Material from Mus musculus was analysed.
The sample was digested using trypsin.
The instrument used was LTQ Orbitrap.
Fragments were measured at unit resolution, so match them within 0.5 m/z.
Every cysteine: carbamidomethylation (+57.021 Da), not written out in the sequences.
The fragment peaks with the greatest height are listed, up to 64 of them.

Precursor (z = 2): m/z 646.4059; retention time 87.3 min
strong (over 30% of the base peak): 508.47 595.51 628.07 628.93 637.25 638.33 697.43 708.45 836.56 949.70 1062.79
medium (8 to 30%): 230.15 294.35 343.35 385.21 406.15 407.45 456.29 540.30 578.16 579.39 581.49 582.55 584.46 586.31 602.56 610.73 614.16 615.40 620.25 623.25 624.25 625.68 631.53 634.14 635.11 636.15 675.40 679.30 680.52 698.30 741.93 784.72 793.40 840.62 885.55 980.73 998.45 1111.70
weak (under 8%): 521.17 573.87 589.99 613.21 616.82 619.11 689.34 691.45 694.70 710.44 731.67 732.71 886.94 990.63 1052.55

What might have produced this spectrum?
TQLIQLSTLLR[Label:13C(6)] - very strong

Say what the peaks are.
precursor-H2O²⁺ at 637.25, y7 at 836.56, y9 at 1062.79, y8 at 949.70, y5 at 595.51, b6 at 697.43, y4 at 508.47, y6 at 708.45, b3 at 343.35, b8 at 885.55, b2 at 230.15, b4 at 456.29, b9 at 998.45, b10 at 1111.70, y2 at 294.35, b5 at 584.46, b6-NH3 at 680.52, b9-H2O at 980.73, y3 at 407.45, b6-H2O at 679.30, b6 13C at 698.30, y6-NH3 at 691.45

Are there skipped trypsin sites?
No missed cleavages.